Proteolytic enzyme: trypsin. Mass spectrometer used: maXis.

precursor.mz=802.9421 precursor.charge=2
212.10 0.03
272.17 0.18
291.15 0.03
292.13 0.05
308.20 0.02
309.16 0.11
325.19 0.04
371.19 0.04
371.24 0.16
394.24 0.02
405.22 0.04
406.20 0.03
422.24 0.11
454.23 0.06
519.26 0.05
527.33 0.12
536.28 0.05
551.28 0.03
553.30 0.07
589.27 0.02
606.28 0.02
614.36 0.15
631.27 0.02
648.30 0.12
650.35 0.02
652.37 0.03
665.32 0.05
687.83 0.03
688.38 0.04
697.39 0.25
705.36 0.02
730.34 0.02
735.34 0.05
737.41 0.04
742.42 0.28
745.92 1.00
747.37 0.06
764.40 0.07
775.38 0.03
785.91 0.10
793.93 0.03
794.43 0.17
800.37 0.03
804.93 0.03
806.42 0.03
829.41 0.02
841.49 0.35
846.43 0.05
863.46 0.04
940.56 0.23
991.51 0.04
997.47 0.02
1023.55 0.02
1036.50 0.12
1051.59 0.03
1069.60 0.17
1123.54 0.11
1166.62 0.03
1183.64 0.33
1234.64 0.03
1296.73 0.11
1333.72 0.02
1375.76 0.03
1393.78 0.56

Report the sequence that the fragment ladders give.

Precursor at m/z 802.9421 and 2+, hence neutral mass 1603.870 Da.

In the y series, reading runs from the C-terminus and begins at water plus a proton (19.018):
y2 272.17: +253.15 = maybe P + R; order not shown
y3 371.24: +99.07 = V
y 527.33: +156.09 = maybe R, or G + V; order not shown
y 614.36: +87.03 = S
y 742.42: +128.06 = Q
y 841.49: +99.07 = V
y 940.56: +99.07 = V
y 1069.60: +129.04 = E
y 1183.64: +114.04 = N
y 1296.73: +113.09 = L/I
y 1393.78: +97.05 = P
From the final y ion to the whole peptide (MH+): 211.10 = maybe N + P; order not shown

Beginning at a proton (1.007), read the b ions from the N-terminus:
b2 212.10: +211.09 = maybe N + P; order not shown
b3 309.16: +97.06 = P
b4 422.24: +113.08 = L/I
b5 536.28: +114.04 = N
b6 665.32: +129.04 = E
b7 764.40: +99.08 = V
b8 863.46: +99.06 = V
b9 991.51: +128.05 = Q
b 1234.64: +243.13 = maybe D + K, or R + S; order not shown
b 1333.72: +99.08 = V
From the final b ion to the whole peptide (MH+ minus water): 253.15 = maybe P + R; order not shown

What the steps support is [211.09]PLNEVVQS[156.09]V[253.15]; they leave the rest open. L is written for L/I.

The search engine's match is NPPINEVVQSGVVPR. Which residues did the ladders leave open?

- NP: calculated 211.096, observed 211.09
- GV: calculated 156.090, observed 156.09
- PR: calculated 253.154, observed 253.15
The whole peptide comes to 1603.868 Da, against 1603.870 measured.

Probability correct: 0.99
Annotated peaks: 272.17: y2, 371.24: y3, 527.33: y5, 614.36: y6, 742.42: y7, 841.49: y8, 940.56: y9, 1069.60: y10, 1183.64: y11, 1296.73: y12, 1393.78: y13, 697.39: y13^2+, 745.92: y14^2+, 212.10: b2, 309.16: b3, 422.24: b4, 536.28: b5, 665.32: b6, 764.40: b7, 863.46: b8, 991.51: b9, 1234.64: b12, 1333.72: b13, 1051.59: y10-H2O, 1166.62: y11-NH3, 1375.76: y13-H2O, 688.38: y13-H2O^2+, 737.41: y14-NH3^2+, 291.15: b3-H2O, 292.13: b3-NH3, 405.22: b4-NH3, 519.26: b5-NH3, 648.30: b6-NH3, 747.37: b7-NH3, 846.43: b8-NH3, 394.24: a4, 793.93: parent-H2O^2+, 794.43: parent-NH3^2+, 308.20: int(PPI), 325.19: int(PIN), 454.23: int(PINE), 551.28: int(PPINE), 553.30: int(PINEV), 650.35: int(PPINEV), 652.37: int(PINEVV)